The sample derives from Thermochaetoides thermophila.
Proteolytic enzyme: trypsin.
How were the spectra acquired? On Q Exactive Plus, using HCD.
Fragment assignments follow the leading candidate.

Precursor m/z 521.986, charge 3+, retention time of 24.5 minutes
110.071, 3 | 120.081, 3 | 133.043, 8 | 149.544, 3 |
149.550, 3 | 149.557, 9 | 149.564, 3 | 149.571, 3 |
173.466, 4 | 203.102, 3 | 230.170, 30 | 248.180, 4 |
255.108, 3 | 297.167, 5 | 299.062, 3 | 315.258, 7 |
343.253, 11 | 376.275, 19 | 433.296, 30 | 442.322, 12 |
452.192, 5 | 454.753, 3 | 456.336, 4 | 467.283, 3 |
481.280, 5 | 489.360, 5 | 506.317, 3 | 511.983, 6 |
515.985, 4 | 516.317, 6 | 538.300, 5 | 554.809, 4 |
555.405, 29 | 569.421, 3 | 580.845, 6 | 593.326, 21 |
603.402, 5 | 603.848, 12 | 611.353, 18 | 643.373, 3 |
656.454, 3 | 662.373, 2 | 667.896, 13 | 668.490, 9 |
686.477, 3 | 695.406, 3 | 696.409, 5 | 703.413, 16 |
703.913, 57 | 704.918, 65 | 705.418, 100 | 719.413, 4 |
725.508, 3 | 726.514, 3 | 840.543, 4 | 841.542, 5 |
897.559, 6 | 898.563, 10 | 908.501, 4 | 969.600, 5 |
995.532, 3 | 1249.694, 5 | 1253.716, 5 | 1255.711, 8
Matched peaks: 230.170 cleaved tag | 315.258 a1 | 343.253 b1 | 376.275 y1 | 454.753 y6^2 | 456.336 b2 | 489.360 y2 | 515.985 p-H2O^3 | 516.317 p-NH3^3 | 554.809 y8^2 | 569.421 b3 | 603.402 y3 | 611.353 y9^2 | 656.454 b4 | 908.501 y6 | 995.532 y7
Best hit: [+229.1629]-IILSPGENIK[+229.1629], carrying a sodium ion in place of a proton (+21.982 Da) at an undetermined site (high, 90%)
Protein match: Putative curved DNA-binding protein (CTHT_0023380, G0S4S7); Residues: 223-232; Taxon: Chaetomium thermophilum